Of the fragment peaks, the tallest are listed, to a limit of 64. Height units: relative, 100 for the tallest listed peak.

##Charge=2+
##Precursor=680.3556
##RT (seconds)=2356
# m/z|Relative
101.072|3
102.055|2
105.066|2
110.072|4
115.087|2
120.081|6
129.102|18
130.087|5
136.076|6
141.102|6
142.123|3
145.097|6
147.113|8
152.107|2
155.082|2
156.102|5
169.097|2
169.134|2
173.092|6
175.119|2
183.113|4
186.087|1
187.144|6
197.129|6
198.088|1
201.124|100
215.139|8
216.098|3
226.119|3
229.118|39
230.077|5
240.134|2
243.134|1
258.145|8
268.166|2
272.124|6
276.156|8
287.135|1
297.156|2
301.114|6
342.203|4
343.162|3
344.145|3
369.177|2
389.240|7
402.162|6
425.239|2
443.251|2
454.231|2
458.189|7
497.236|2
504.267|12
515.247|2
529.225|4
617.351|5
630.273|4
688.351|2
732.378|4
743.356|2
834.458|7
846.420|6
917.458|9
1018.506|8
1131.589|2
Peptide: DILTANDIDIEK (very strong, 99%)
Modifications: none
Precursor mass error: +2.7 ppm
Backbone bonds with an ion: 10 of 11
Source protein: Apolipoprotein D (APOD, A0A9L0SZP4)
Protein positions: 263-274
Species: Equus caballus
Measured neutral mass: 1358.697 Da
Order not shown by the fragments: D1-I2
Matched peaks: y1 147.113; y2 276.156; y3 389.240; y4 504.267; y5 617.351; y6 732.378; y7 846.420; y8 917.458; y9 1018.506; y10 1131.589; b2 229.118; b3 342.203; b4 443.251; b7 743.356; y1-H2O 129.102; y1-NH3 130.087; y2-H2O 258.145; b4-H2O 425.239; a2 201.124; internal TA-CO 145.097; internal TA-H2O 155.082; internal TA 173.092; internal AN 186.087; internal LT-CO 187.144; internal LT-H2O 197.129; internal LT 215.139; internal ND 230.077; internal IE 243.134; internal TAN 287.135; internal AND 301.114; internal NDI 343.162; internal DID 344.145; internal TAND 402.162; internal NDID 458.189; E immonium 102.055

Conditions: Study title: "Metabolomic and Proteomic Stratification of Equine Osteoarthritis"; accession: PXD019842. Species sampled: Equus caballus. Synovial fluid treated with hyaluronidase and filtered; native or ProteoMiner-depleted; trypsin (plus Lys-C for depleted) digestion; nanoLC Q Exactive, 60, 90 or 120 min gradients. Sample conditions: material: synovial fluid; extract: native (no depletion). Digested with trypsin. Mass spectrometer: Q Exactive.